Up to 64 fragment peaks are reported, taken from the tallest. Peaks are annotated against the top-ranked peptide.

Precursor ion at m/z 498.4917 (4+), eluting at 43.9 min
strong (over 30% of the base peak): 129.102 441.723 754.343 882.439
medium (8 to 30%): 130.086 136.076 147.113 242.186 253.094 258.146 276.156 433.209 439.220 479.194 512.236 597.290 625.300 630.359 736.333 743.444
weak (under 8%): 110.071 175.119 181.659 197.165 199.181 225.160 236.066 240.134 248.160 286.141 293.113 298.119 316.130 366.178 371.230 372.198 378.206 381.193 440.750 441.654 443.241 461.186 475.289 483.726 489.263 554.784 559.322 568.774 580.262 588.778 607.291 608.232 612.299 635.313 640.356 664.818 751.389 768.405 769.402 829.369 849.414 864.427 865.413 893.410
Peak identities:
- 110.071: immonium H
- 129.102: y1-H2O
- 130.086: y1-NH3
- 136.076: immonium Y
- 147.113: y1
- 248.160: y2
- 372.198: b3
- 443.241: b4
- 475.289: y4
- 483.726: b8^2
- 512.236: b9^2
- 568.774: b10^2
- 588.778: b11-NH3^2
- 597.290: b11^2
- 635.313: y5
- 829.369: b7
- 865.413: y15-H2O^2
Peptide: RSQAQEEHGLGYC[+57.0215]NITK (prob. 90%)
Molecular formula: C82H131N27O29S
Explained intensity: 27%
Bonds covered: 11 of 16
Protein: Probable succinate dehydrogenase [iron-sulfur subunit] (Succinic dehydrogenase) (Rv0247c, O53669)
Another precursor seems to contribute: DHLAAELAR, charge 2, m/z 498.27; its peaks: y1 175.119, b2 253.094, b3 366.178, y5 559.322, y6 630.359, y7 743.444

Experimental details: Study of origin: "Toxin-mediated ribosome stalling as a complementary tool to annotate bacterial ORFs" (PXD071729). The sample material stems from Mycobacterium tuberculosis H37Rv. Digested with trypsin. The measurements were made on Orbitrap Eclipse.